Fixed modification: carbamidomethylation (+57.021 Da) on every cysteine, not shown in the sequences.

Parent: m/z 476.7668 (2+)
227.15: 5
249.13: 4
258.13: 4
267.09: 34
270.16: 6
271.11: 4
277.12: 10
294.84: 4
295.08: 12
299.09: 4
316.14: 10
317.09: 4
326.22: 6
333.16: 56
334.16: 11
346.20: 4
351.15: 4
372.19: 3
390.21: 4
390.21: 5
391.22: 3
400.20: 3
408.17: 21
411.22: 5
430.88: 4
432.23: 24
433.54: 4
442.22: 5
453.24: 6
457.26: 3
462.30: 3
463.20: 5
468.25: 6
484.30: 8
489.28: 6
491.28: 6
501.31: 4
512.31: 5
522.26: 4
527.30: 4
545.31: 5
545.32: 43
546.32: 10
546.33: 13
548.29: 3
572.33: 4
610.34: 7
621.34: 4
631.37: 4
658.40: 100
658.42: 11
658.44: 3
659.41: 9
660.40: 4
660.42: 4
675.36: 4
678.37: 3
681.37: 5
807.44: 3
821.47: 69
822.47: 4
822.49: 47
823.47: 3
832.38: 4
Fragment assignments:
y2: 333.16
y3: 432.23
y4: 545.32
y5: 658.40
y6: 821.47
b2: 295.08
b3: 408.17
y2-NH3: 316.14
b2-H2O: 277.12
b3-H2O: 390.21
a2: 267.09
y4 13C: 546.32
y6 13C: 822.47
Sequences that fit:
1. MYILVWK - 99%
Mods: none
Explained intensity: 58%
Backbone bonds with an ion: 5 of 6

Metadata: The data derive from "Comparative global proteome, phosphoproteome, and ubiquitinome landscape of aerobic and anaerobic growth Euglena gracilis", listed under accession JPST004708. The sample is from Euglena gracilis. Sample conditions: strain: NIES-48; material: cells; treatment: aerobic; medium: nitrogen-free modified Cramer-Myers medium pH 3.5; extract: K-epsilon-GG ubiquitin remnant peptide enrichment; method: timsTOF HT, 60 min gradient, DDA. For digestion, trypsin was used. Expect fragment mass errors of up to 0.5 m/z.